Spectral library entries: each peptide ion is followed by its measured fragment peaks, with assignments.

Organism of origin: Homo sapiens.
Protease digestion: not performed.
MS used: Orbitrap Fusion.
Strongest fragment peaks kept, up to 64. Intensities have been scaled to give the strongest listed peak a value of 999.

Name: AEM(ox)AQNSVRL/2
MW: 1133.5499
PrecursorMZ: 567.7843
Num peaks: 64
102.055 53 imm. E
129.102 242
155.082 67
166.053 25
173.092 253 a2
173.443 205
191.086 47 internal-M(ox)A-CO
195.077 32
200.104 26 internal-AQ
201.087 165 b2
213.088 51
219.081 48 internal-M(ox)A
231.099 58
259.076 42
259.093 47
266.113 28
271.178 28 y2-NH3
275.260 24
288.204 157 y2
315.895 24
315.924 36
315.947 36
327.122 31
330.113 47 b3-H2O
347.138 46 internal-M(ox)AQ
348.123 163 b3
387.272 49 y3
399.218 25
419.162 39 b4
420.596 27
420.634 29
420.665 41
420.694 26
427.234 30
435.745 113
438.154 114
474.304 219 y4
475.265 93
509.263 30
521.323 27
525.819 28
527.271 50
535.331 29
535.785 105 precursor-CH4SO++
539.202 30
554.293 27
571.322 28 y5-NH3
581.331 47
587.411 32
588.348 586 y5
603.323 44
639.193 30
674.363 51
699.383 173 y6-NH3
716.406 658 y6
770.419 45 y7-NH3
787.443 999 y7
797.431 129
798.415 38
853.456 82
870.480 507 y8-CH4SO
877.406 45
934.479 229 y8
1140.985 38
ID confidence: confident

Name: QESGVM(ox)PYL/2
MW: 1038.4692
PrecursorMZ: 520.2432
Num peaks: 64
110.071 200
120.081 81
129.102 216
132.102 80 y1
136.076 387 imm. Y
138.055 218
147.113 49
149.045 79
167.056 257
173.442 218
183.113 76
195.077 52
201.124 199
233.129 999
235.109 124
241.082 82 b2-NH3
244.129 99 internal-SGV
258.109 78 b2
261.123 183
276.102 51
294.182 128
295.166 209 y2
299.062 571
324.637 72
344.977 123
355.162 77
359.029 49
367.126 83
384.152 96 b4-H2O
385.136 122 b4-NH3
391.166 130 internal-SGVM(ox)
392.219 215 y3
399.694 108
416.037 119
422.054 52
437.153 51
438.199 98
448.185 117
455.224 58
456.209 267
457.230 52
473.237 47 a5
479.187 155
483.221 403 b5-H2O
484.205 243 b5-NH3
501.232 460 b5
563.096 57
566.260 122
567.239 53
584.270 93 b6-CH4SO
599.117 714
630.257 445 b6-H2O
631.244 116 b6-NH3
644.376 49
648.266 199 b6
672.369 52
690.945 292
719.054 149
743.444 190
771.437 276
811.481 169
821.481 107
880.653 54
940.524 74
ID confidence: confident

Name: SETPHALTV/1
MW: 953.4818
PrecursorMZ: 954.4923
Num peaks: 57
152.723 30
157.529 34
166.062 87
172.748 37
173.436 46
173.445 513
177.659 42
177.875 32
189.850 38
193.878 36
200.444 34
207.124 286
209.103 196
217.082 118 b2
221.174 37
222.447 36
233.559 40
235.119 999
252.146 67
264.670 42
295.810 45
300.119 93
306.157 453 internal-PHA
315.600 61
315.624 96
315.646 86
318.130 133 b3
322.189 71 internal-HAL
350.183 77
359.336 53
371.156 99
372.450 54
397.172 61 b4-H2O
405.225 54
407.203 102 internal-TPHA
419.239 181 internal-PHAL
420.178 83
420.214 73
502.279 112
506.237 123
520.286 119 internal-PHALT
524.245 378 a5
540.318 63 y5
552.242 679 b5
595.285 620 a6
605.267 389 b6-H2O
623.279 913 b6
637.368 353 y6
708.369 108 a7
718.353 79 b7-H2O
735.920 81
736.361 449 b7
819.399 77 b8-H2O
876.639 125
876.748 83
876.841 81
950.765 72
ID confidence: confident

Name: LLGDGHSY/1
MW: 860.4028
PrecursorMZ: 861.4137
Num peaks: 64
167.093 128
178.061 52
178.134 326
195.088 359
199.181 88 a2
206.129 103
225.099 213
227.176 47 b2
264.110 94 internal-GHS-H2O
269.114 47 y2
282.120 178 internal-GHS
291.219 182
292.105 38
310.115 100 internal-DGH
319.214 107
321.131 100
339.142 336
343.161 65 internal-LGDG
360.189 59
367.137 284 internal-GDGH
388.163 317 y3-H2O
397.147 76 internal-DGHS
406.173 354 y3
409.147 36
410.147 56
426.175 85
428.157 208
434.215 38
436.158 110
445.184 218 y4-H2O
452.227 302
454.169 263
462.210 66
463.195 228 y4
472.179 38
480.221 389
491.262 97
530.274 38
539.259 38
547.300 121
548.284 66
549.243 103
556.216 47
560.211 77 y5-H2O
565.311 999 a6
567.252 166
575.295 117 b6-H2O
578.222 108 y5
593.306 656 b6
599.222 71
617.233 332 y6-H2O
617.303 36
634.333 123
635.244 422 y6
635.314 105
644.318 37
652.343 204 a7
662.327 199 b7-H2O
680.338 397 b7
698.348 114
730.318 150 y7-H2O
748.328 199 y7
825.391 102
843.401 510 precursor-H2O
ID confidence: confident

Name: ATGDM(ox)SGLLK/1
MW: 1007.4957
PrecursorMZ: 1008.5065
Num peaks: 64
147.113 32 y1
258.145 33 internal-SGL
260.197 60 y2
274.103 29 internal-TGD
320.092 26 internal-GDM(ox)
341.182 31
345.141 37 b4
357.141 18
373.281 36 y3
412.220 20
413.204 27
421.140 20 internal-TGDM(ox)
428.179 22 b5-CH4SO
430.303 123 y4
471.185 20
496.242 22
513.232 30
517.335 124 y5
525.304 44
536.211 23
547.183 18
554.222 64
560.240 20
572.233 64 b7-CH4SO
584.269 23
596.269 25
600.211 26
600.373 152 y6-CH4SO
614.280 26
618.221 57 b7-H2O
622.284 19
629.261 18
636.231 33 b7
639.312 42
640.294 28
649.295 42
657.322 85
660.267 26
664.372 65 y6
667.307 115
685.316 116 b8-CH4SO
686.281 19
703.310 38
704.292 19
713.294 28
715.404 27 y7-CH4SO
721.320 68 a8
731.305 77 b8-H2O
746.405 33
749.314 44 b8
772.421 90 y8-CH4SO
780.390 52
798.401 40 b9-CH4SO
836.421 22 y8
844.390 22 b9-H2O
847.454 44
873.471 38 y9-CH4SO
900.481 19
908.485 25
917.483 37
926.495 109
944.506 999 precursor-CH4SO
990.496 33 precursor-H2O
993.482 30
ID confidence: confident